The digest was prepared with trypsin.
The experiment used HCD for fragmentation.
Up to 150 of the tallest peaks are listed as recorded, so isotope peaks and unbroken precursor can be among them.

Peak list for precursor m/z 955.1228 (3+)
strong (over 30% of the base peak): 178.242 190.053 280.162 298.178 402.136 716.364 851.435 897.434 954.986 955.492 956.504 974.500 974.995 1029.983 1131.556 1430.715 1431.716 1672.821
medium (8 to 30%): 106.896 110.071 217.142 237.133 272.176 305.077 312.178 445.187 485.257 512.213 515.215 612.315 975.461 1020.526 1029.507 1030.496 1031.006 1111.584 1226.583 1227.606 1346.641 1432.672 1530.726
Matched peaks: y12 iso1 1431.716, y12 1430.715, y17++ 974.500, y17++ iso1 974.995, y18-NH3++ 1029.983, b3 402.136, int. PLS 298.178, b1 190.053, y20++ 1131.556, y18-H2O++ 1029.507, b4 515.215, b2 305.077, y2 312.178, y9 1111.584, imm(H) 110.071
Best hit: [+42.0106]-M[+15.9949]DPLSSVQPASYVGFDTITNQIEHR (confidence 90%)
Modifications: acetylation on the N-terminus and oxidation on M1
Monoisotopic mass: 2862.3494 Da
Neutral mass: 2862.347 Da